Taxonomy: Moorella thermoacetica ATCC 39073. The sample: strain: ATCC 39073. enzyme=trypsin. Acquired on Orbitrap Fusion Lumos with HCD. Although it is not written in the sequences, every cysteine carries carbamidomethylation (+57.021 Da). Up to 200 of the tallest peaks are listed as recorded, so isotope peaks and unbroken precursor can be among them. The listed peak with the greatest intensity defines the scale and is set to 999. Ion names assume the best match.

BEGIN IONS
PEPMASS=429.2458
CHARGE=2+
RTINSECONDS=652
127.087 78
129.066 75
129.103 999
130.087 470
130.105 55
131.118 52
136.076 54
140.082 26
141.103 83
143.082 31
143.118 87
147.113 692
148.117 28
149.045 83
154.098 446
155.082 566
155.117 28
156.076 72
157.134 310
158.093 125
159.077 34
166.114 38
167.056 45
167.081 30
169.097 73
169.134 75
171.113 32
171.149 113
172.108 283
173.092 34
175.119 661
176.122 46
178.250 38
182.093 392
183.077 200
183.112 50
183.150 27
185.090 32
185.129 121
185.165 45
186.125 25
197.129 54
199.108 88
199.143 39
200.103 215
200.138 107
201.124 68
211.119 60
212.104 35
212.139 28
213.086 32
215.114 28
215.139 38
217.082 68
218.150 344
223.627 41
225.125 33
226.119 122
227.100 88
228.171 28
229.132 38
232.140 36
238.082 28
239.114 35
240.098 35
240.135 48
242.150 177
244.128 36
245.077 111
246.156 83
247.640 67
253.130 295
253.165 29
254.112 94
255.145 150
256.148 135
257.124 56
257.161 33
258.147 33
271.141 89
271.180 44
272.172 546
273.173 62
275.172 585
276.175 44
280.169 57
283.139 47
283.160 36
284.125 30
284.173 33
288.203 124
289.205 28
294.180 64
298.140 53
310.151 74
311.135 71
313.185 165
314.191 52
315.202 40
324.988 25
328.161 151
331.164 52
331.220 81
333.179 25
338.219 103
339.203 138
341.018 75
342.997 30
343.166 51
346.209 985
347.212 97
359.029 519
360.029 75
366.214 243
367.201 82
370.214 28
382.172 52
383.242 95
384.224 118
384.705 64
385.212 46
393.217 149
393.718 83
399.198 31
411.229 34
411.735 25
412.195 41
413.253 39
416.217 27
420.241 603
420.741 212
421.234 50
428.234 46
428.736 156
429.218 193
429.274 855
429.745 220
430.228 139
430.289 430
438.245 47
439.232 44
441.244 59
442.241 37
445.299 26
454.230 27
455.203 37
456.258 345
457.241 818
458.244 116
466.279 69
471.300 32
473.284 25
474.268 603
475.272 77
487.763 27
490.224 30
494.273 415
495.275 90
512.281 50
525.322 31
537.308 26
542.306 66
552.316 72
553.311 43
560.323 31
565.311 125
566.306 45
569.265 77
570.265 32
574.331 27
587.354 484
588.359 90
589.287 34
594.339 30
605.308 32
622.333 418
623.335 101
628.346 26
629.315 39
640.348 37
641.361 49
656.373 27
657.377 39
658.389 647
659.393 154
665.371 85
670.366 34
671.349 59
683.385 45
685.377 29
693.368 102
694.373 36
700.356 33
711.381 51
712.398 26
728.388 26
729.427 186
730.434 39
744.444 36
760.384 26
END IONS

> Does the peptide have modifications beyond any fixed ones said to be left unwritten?
Negative.

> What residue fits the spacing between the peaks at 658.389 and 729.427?
Gap 71.038: alanine (A), residue mass 71.037.

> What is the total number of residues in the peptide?
Its length is 9 residues.

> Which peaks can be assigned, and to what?
147.11 y1 +K | 218.15 y2 +A | 275.17 y3 +G | 346.21 y4 +A | 474.27 y5 +Q | 587.35 y6 +L | 294.18 y6++ | 658.39 y7 +A | 729.43 y8 +A | 200.10 b2 +QA | 271.14 b3 +A | 384.22 b4 +L | 512.28 b5 +Q | 640.35 b7 +AG | 711.38 b8 +A | 129.10 y1-H2O | 130.09 y1-NH3 | 200.14 y2-H2O | 201.12 y2-NH3 | 257.16 y3-H2O | 258.15 y3-NH3 | 457.24 y5-NH3 | 641.36 y7-NH3 | 712.40 y8-NH3 | 182.09 b2-H2O | 183.08 b2-NH3 | 253.13 b3-H2O | 254.11 b3-NH3 | 366.21 b4-H2O | 367.20 b4-NH3 | 494.27 b5-H2O | 565.31 b6-H2O | 622.33 b7-H2O | 693.37 b8-H2O | 172.11 a2 | 683.39 a8 | 420.24 p-H2O++ | 129.07 internal AG | 143.08 internal AA | 157.13 internal AL-CO | 185.13 internal AL | 242.15 internal LQ | 257.12 internal QAG | 313.19 internal ALQ | 328.16 internal QAGA | 130.11 y1-H2O isotope | 148.12 y1 isotope | 276.18 y3 isotope | 314.19 internal ALQ isotope | 347.21 y4 isotope | 420.74 p-H2O++ isotope | 458.24 y5-NH3 isotope | 475.27 y5 isotope | 495.28 b5-H2O isotope | 588.36 y6 isotope | 623.34 b7-H2O isotope | 659.39 y7 isotope | 694.37 b8-H2O isotope | 730.43 y8 isotope

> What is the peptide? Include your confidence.
QAALQAGAK
P(correct): 0.99

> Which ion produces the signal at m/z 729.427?
m/z 729.427 is identified as y8, representing the last 8 residues (AALQAGAK), charge 1+.